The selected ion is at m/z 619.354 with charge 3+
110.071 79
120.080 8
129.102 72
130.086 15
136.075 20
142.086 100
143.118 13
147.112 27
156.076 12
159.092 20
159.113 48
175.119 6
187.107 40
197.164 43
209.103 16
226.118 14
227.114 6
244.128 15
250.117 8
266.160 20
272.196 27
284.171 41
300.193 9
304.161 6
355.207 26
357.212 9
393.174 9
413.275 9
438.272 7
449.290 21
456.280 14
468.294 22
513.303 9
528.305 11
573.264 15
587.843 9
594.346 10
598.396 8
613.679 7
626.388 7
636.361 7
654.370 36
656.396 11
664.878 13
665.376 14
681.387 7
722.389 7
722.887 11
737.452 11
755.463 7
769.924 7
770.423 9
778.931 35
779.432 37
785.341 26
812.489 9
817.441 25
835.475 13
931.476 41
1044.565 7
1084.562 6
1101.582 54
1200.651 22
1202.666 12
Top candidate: K[+58.0055]ILDKVGINYWLAHK - likely
Peak annotations: 110.071: imm(H); 129.102: y1-H2O; 130.086: y1-NH3; 136.075: imm(Y); 142.086: b2-NH3²⁺; 147.112: y1; 159.092: imm(W); 159.113: a1; 209.103: int. AH; 244.128: int. DK; 266.160: y2-H2O; 272.196: a2; 284.171: y2; 300.193: b2; 355.207: y3; 357.212: int. LDK; 413.275: b3; 456.280: int. LDKV; 468.294: y4; 528.305: b4; 613.679: parent-NH3³⁺; 654.370: y5; 656.396: b5; 664.878: y11²⁺; 665.376: y11²⁺ iso1; 722.389: y12²⁺; 722.887: y12²⁺ iso1; 737.452: b6-H2O; 755.463: b6; 769.924: y13-H2O²⁺; 770.423: y13-NH3²⁺; 778.931: y13²⁺; 779.432: y13²⁺ iso1; 812.489: b7; 817.441: y6; 835.475: y14²⁺; 931.476: y7; 1044.565: y8; 1084.562: y9-NH3; 1101.582: y9; 1200.651: y10; 1202.666: b10

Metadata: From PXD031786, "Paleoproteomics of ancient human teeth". The sample is from Homo sapiens. Digest: trypsin. MS instrument: Orbitrap Exploris 480.